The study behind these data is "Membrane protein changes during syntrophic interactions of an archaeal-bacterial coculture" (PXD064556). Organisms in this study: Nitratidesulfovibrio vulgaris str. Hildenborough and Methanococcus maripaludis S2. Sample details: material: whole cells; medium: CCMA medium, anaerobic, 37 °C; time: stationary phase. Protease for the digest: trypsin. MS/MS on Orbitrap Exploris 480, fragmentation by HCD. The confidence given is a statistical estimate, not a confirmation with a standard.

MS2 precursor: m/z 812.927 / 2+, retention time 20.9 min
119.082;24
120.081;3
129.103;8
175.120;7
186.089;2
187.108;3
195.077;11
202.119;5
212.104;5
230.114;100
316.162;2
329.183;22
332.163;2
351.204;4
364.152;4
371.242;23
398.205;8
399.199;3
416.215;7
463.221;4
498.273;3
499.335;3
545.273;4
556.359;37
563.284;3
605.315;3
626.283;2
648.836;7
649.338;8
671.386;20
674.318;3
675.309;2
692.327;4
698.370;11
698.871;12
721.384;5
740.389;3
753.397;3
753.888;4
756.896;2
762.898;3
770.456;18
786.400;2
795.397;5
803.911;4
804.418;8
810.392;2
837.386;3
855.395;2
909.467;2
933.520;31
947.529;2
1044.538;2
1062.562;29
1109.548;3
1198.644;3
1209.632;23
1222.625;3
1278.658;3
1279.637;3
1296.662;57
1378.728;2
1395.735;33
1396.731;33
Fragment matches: y1 +R at 175.120 | y3 +PV at 371.242 | y4 +K at 499.335 | y5 +G at 556.359 | y6 +D at 671.386 | y7 +V at 770.456 | y8 +Y at 933.520 | y9 +E at 1062.562 | y10 +F at 1209.632 | y10++ at 605.315 | y11 +S at 1296.662 | y11++ at 648.836 | y12 +V at 1395.735 | y12++ at 698.370 | b2 +TQ at 230.114 | b3 +V at 329.183 | b4 +S at 416.215 | b5 +F at 563.284 | b6 +E at 692.327 | b7 +Y at 855.395 | y11-H2O at 1278.658 | y11-NH3 at 1279.637 | y13-H2O++ at 753.397 | y13-NH3++ at 753.888 | b2-H2O at 212.104 | b4-H2O at 398.205 | b5-H2O at 545.273 | b6-H2O at 674.318 | b7-H2O at 837.386 | a2 at 202.119 | precursor-H2O++ at 803.911 | precursor-NH3++ at 804.418 | internal-VS at 187.108 | internal-SFE at 364.152 | internal-VSFE at 463.221 | immonium F at 120.081 | y11++ M+1 at 649.338 | y12++ M+1 at 698.871 | y12 M+1 at 1396.731
Putative peptide: TQVSFEYVDGKPVR (secure)
Formula: C73H113N19O23 | Calculated mass: 1623.8257 Da | Cleavages seen: 11 of 13 | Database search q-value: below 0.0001 | Protein: S-adenosylmethionine synthase (metK, Q729A3) | Residues: 171-184 | Protein's organism: Nitratidesulfovibrio vulgaris | Measured neutral mass: 1623.839 Da | Order not fixed by the main ion series: T1-Q2, P12-V13